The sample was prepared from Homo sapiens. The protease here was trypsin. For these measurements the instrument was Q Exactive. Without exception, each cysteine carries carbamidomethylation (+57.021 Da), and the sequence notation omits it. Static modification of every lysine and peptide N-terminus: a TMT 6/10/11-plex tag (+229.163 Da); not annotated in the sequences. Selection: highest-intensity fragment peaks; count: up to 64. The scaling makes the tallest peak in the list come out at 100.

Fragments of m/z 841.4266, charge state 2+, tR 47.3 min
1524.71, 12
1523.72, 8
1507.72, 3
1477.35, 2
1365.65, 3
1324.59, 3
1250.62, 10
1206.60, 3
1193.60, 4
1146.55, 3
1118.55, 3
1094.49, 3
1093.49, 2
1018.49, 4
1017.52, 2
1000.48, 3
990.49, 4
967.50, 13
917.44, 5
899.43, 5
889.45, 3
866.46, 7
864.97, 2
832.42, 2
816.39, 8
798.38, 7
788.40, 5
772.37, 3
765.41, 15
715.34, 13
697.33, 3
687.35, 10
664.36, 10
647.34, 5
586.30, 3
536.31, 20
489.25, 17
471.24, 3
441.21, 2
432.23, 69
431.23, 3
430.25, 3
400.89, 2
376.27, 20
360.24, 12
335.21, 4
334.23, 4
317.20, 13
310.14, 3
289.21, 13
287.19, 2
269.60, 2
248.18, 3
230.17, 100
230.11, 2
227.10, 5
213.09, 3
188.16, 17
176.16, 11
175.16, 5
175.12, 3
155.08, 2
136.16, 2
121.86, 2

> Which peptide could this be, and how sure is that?
#1 SDGPETTTQCK (99%)

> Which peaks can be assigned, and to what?
y1+ +K at 376.27; y2+ +C at 536.31; y3+ +Q at 664.36; y4+ +T at 765.41; y5+ +T at 866.46; y6+ +T at 967.50; y8+ +PE at 1193.60; y9+ +G at 1250.62; y10+ +D at 1365.65; b1+ +S at 317.20; b2+ +D at 432.23; b3+ +G at 489.25; b4+ +P at 586.30; b5+ +E at 715.34; b6+ +T at 816.39; b7+ +T at 917.44; b8+ +T at 1018.49; b9+ +Q at 1146.55; y3-NH3+ at 647.34; b3-H2O+ at 471.24; b5-H2O+ at 697.33; b6-H2O+ at 798.38; b7-H2O+ at 899.43; b8-H2O+ at 1000.48; a1+ at 289.21; a5+ at 687.35; a6+ at 788.40; a7+ at 889.45; a8+ at 990.49; a9+ at 1118.55; precursor-H2O++ at 832.42; int GP at 155.08; int PE at 227.10; int TQ at 230.11; whole tag at 230.17

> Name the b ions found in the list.
b1, b2, b3, b4, b5, b6, b7, b8 and b9.

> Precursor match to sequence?
From the calculated m/z, 841.4270, an error of -0.5 ppm follows.